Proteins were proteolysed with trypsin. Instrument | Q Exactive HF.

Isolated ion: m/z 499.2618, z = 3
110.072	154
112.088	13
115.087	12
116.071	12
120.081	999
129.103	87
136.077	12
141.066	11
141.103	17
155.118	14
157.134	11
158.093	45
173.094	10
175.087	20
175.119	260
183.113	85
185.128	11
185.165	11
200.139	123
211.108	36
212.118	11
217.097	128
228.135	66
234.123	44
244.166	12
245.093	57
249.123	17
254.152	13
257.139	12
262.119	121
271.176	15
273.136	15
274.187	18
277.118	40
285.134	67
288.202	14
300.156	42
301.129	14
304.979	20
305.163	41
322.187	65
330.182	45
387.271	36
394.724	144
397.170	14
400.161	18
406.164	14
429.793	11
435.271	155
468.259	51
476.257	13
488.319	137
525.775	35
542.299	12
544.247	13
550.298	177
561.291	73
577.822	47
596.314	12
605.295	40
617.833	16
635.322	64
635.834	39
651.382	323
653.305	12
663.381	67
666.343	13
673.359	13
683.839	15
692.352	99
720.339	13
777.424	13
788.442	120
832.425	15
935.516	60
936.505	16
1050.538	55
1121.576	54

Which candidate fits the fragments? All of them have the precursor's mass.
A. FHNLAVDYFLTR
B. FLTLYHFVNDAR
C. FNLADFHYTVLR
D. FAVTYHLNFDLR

The answer is C.

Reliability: confident, 99%
Explained peaks: 120.08 imm(F) | 651.38 y5 | 175.12 y1 | 110.07 imm(H) | 394.72 y6++ | 488.32 y4 | 200.14 internal-NL-CO | 262.12 b2 | 788.44 y6 | 561.29 y9++ | 285.13 internal-FH | 228.14 internal-NL | 935.52 y7 | 245.09 b2-NH3 | 1050.54 y8 | 1121.58 y9 | 468.26 y7++ | 158.09 y1-NH3 | 234.12 a2 | 300.16 internal-LAD | 387.27 y3 | 525.78 y8++ | 400.16 internal-DFH | 617.83 y10++ | 273.14 internal-HY-CO | 271.18 y2-NH3 | 301.13 internal-HY | 288.20 y2 | 666.34 y11-NH3++ | 112.09 imm(R-NH3) | 136.08 imm(Y) | 257.14 internal-FH-CO | 157.13 internal-LA-CO | 185.13 internal-LA